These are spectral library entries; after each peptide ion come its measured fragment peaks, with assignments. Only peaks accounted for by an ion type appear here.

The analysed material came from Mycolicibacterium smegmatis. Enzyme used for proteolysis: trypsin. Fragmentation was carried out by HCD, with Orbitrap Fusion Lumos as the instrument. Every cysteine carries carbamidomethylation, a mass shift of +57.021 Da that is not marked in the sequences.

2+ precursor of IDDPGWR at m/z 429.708
515.270(100.00) "y4"
201.122(25.68) "a2"
229.117(12.65) "b2"
175.118(10.13) "y1"
258.139(7.50) "y4^2"
418.217(6.98) "y3"
745.323(6.00) "y6"
630.296(5.64) "y5"
498.244(5.25) "y4-17"
344.143(3.60) "b3"
Conf.: almost certain

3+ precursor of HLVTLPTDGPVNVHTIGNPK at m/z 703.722
773.401(100.00) "y15^2"
251.149(72.56) "b2"
223.154(34.96) "a2"
766.417(31.05) "y7"
616.839(30.93) "y12^2"
564.348(29.17) "b5"
332.207(25.46) "b3-18"
546.337(21.07) "b5-18"
244.164(20.59) "y2"
979.527(18.53) "y9"
629.359(18.26) "y6"
934.496(16.43) "b9"
930.001(15.67) "y18^2"
350.217(13.94) "b3"
1232.667(13.60) "y12"
829.943(13.43) "y16^2"
877.474(12.23) "b8"
698.047(12.23) "precursor-17^3"
1175.645(10.31) "y11"
674.351(9.90) "y13^2"
1545.791(9.88) "y15"
865.486(9.08) "y8"
588.328(8.79) "y11^2"
536.353(8.73) "a5"
314.134(8.29) "int. PTD"
415.227(8.08) "y4"
880.968(7.81) "y17^2 isotope"
451.265(7.68) "b4"
528.312(7.58) "y5"
296.196(7.30) "int. LVT-18"
226.154(6.98) "y2-18"
880.468(6.47) "y17^2"
383.712(6.45) "y7^2"
314.206(4.22) "int. LVT"
1347.692(3.46) "y13"
458.747(3.28) "b9-18^2"
1448.742(3.23) "y14"
374.706(3.14) "y7-18^2"
199.107(2.88) "int. PT"
1078.595(2.44) "y10"
1343.721(2.23) "b13"
Conf.: almost certain